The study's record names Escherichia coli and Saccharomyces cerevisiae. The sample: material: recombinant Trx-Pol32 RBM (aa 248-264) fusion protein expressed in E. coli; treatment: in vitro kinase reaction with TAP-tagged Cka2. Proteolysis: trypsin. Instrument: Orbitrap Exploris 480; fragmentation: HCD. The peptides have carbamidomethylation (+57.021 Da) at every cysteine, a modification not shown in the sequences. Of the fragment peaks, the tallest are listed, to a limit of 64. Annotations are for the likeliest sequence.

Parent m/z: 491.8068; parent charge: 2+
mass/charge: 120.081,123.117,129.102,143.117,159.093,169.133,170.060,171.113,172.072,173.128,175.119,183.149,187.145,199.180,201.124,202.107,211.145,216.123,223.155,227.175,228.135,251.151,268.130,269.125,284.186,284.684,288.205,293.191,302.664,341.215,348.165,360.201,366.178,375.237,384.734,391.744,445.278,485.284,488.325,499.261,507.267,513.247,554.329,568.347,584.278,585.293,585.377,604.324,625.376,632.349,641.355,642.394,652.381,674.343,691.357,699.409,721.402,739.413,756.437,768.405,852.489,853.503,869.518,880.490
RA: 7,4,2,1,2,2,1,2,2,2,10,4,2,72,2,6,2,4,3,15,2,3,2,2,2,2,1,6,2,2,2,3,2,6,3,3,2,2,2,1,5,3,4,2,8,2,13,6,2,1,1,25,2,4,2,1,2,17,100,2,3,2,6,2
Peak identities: 175.119 = y1; 288.205 = y2; 375.237 = y3; 488.325 = y4; 585.377 = y5; 293.191 = y5²⁺; 642.394 = y6; 756.437 = y7; 869.518 = y8; 227.175 = b2; 341.215 = b3; 568.347 = y5-NH3; 284.186 = y5-H2O²⁺; 625.376 = y6-NH3; 739.413 = y7-NH3; 852.489 = y8-NH3; 199.180 = a2; 172.072 = NG internal; 173.128 = LS-CO internal; 183.149 = PL-CO internal; 201.124 = LS internal; 211.145 = PL internal; 228.135 = IN internal; 269.125 = NGP internal
Interpretation: LINGPLSLR
Posterior probability: 99%
Formula: C44H79N13O12
Calculated mass: 981.5971 Da
Intensity explained: 73%
Backbone bonds with an ion: 8 of 8
From protein: Uncharacterized HTH-type transcriptional regulator YijO (yijO, P32677)
Protein positions: 12-20
Organism: Escherichia coli